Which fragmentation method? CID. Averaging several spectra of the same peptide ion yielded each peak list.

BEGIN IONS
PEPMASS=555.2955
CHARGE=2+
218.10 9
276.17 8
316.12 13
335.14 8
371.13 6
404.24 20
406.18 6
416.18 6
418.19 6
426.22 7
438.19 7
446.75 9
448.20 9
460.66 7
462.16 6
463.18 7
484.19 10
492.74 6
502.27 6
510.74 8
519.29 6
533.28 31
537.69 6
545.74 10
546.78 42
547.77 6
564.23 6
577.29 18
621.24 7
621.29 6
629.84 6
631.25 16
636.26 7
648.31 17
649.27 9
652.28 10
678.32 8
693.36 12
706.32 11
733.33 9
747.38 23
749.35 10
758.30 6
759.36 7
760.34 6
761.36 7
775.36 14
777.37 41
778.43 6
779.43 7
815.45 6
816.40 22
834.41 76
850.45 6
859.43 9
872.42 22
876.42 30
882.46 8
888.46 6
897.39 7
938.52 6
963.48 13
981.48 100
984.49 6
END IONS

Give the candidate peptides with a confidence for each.
KFSVDEAVSK 99%

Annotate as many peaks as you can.
276.17 -> b2, 404.24 -> y4, 533.28 -> y5, 546.78 -> precursor-NH3(2+), 577.29 -> b5, 648.31 -> y6, 706.32 -> b6, 747.38 -> y7, 759.36 -> b7-H2O, 760.34 -> b7-NH3, 777.37 -> b7, 816.40 -> y8-H2O, 834.41 -> y8, 876.42 -> b8, 963.48 -> b9, 981.48 -> y9

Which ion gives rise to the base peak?
It is y9 at m/z 981.48: the last 9 residues (FSVDEAVSK), charge 1+.